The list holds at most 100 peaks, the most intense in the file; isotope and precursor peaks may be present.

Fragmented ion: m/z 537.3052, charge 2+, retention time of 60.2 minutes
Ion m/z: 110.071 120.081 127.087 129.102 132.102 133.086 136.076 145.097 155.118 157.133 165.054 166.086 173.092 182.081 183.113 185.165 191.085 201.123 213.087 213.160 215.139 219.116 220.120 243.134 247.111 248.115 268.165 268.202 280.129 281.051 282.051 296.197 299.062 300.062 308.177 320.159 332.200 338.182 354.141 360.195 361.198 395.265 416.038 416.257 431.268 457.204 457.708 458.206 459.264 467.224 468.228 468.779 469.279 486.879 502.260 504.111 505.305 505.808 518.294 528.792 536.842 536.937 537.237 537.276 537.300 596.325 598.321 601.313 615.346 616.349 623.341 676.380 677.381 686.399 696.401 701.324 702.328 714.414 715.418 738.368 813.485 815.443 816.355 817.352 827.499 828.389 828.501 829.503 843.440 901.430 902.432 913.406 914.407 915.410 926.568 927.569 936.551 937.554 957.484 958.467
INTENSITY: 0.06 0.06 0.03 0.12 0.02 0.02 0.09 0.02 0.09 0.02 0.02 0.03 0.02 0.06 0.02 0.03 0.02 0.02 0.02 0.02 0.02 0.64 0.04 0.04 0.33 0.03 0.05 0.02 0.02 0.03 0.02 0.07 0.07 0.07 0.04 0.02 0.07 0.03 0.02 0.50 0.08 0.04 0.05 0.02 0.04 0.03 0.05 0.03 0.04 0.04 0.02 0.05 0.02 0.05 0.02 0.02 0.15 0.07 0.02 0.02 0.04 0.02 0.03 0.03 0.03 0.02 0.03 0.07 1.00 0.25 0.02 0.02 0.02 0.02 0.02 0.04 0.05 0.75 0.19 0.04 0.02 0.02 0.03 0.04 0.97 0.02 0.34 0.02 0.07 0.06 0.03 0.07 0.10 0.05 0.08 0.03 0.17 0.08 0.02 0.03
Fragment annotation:
- 132.102: y1
- 183.113: b2-64
- 185.165: int(VI-28)
- 213.160: int(VI)
- 219.116: a2
- 220.120: a2 iso1
- 243.134: y2-18
- 247.111: b2
- 248.115: b2 iso1
- 296.197: b3-64
- 308.177: y5^2+
- 332.200: a3
- 360.195: b3
- 361.198: b3 iso1
- 395.265: b4-64
- 431.268: a4
- 459.264: b4
- 505.305: precursor-64^2+
- 505.808: precursor-64^2+ iso1
- 518.294: y4
- 528.792: precursor-17^2+
- 598.321: y5-17
- 615.346: y5
- 616.349: y5 iso1
- 696.401: y6-18
- 714.414: y6
- 715.418: y6 iso1
- 827.499: y7
- 828.501: y7 iso1
- 829.503: y7 iso2
- 926.568: y8
- 927.569: y8 iso1
Leading candidate: M(ox)VIVPTREL [99%]
Modified residues: oxidation on M1; Formula: C47H84N12O14S; Monoisotopic mass: 1072.5951 Da; Explained intensity: 69%; Backbone bonds with an ion: 6 of 8; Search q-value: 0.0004; Protein: Probable ATP-dependent RNA helicase DDX6 (DDX6, P26196); Residues: 168-176; Organism: Homo sapiens; Stretches of unproven order: T6-E8

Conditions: Taxon: Homo sapiens. The sample: extract: HLA-I bound peptides (immunoprecipitation). Sample preparation did not include digestion with a protease. How were the spectra acquired? On Orbitrap Fusion Lumos, using HCD.